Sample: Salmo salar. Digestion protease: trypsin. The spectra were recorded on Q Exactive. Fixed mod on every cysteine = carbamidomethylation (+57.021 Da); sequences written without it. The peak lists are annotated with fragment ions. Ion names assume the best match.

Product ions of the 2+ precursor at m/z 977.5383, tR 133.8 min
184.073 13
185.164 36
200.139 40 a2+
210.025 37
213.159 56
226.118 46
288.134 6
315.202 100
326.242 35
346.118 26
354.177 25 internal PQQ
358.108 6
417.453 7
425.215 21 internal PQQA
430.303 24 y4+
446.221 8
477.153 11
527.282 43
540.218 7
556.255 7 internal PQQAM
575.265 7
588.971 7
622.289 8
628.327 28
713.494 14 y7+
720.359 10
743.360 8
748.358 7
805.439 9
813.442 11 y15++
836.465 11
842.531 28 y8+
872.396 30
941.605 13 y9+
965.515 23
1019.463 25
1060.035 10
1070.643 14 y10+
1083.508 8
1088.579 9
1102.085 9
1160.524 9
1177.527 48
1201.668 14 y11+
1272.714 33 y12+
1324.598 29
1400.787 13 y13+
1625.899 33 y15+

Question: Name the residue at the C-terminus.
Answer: Lysine [K].

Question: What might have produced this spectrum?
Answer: NITPQQAMEVEGLLLGLK
Estimated confidence: 0.99

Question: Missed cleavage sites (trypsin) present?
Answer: It has none.

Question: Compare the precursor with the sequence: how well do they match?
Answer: The calculated value is m/z 977.5375, and the resulting error is +0.8 ppm.

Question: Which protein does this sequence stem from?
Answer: Olfactomedin-4 (LOC106573648, A0A1S3MMF4), residues 55 to 72.

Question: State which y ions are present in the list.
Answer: y4, y7, y8, y9, y10, y11, y12, y13 and y15.